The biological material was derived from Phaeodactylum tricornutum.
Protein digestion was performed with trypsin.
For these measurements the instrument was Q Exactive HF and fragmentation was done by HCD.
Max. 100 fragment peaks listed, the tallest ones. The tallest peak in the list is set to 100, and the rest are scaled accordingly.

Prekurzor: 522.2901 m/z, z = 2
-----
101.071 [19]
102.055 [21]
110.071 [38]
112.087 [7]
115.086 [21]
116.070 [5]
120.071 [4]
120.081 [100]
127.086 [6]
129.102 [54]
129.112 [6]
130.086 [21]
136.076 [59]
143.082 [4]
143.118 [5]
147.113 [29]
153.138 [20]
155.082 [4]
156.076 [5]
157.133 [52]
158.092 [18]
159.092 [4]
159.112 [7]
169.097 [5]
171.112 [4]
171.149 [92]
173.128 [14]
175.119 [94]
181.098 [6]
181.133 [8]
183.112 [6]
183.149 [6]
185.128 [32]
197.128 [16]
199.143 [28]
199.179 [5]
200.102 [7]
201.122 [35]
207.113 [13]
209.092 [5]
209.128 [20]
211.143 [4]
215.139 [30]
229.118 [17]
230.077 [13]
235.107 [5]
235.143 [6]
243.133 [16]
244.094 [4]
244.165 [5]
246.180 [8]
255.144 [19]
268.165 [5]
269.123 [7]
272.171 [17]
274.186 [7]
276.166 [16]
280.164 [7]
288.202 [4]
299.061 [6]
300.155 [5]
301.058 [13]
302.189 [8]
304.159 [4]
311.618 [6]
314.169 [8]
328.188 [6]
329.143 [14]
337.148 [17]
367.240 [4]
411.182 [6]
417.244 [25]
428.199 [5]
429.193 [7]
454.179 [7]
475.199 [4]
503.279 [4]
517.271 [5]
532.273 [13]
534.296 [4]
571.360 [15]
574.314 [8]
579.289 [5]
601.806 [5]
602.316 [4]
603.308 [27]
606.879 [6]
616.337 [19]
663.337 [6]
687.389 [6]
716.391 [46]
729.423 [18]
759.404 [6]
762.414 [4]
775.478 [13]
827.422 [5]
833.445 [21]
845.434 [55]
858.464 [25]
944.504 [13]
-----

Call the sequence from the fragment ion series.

The neutral mass is 1042.566 Da for the 2+ precursor at m/z 522.2901.

y-ion series, C-terminus onward, starting at 19.018 (water plus a proton):
y1 175.119: +156.101 = R
y2 304.159: +129.040 = E
y3 417.244: +113.085 = L/I
y4 532.273: +115.029 = D
y5 603.308: +71.035 = A
y6 716.391: +113.083 = L/I
y7 845.434: +129.043 = E
y8 944.504: +99.070 = V
MH+ - last y ion: 99.07 = V

The b-ion series, read from the N-terminus, with a start of 1.007 (one proton):
b2 199.143: +198.136 = maybe V + V
b3 328.188: +129.045 = E

VVELADIER matches; calculated mass 1042.566 Da. The steps do not tell L from I, so the letters chosen there are not shown by the ladders.

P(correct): 0.99
Interpreted peaks: 102.055 Imm-E; 112.087 Imm-R-NH3; 129.112 Imm-R; 158.092 y1-NH3; 171.149 a2; 175.119 y1; 181.133 b2-H2O; 199.143 b2; 300.155 internal-LAD; 304.159 y2; 314.169 internal-ELA; 328.188 b3; 417.244 y3; 532.273 y4; 603.308 y5; 716.391 y6; 827.422 y7-H2O; 845.434 y7; 944.504 y8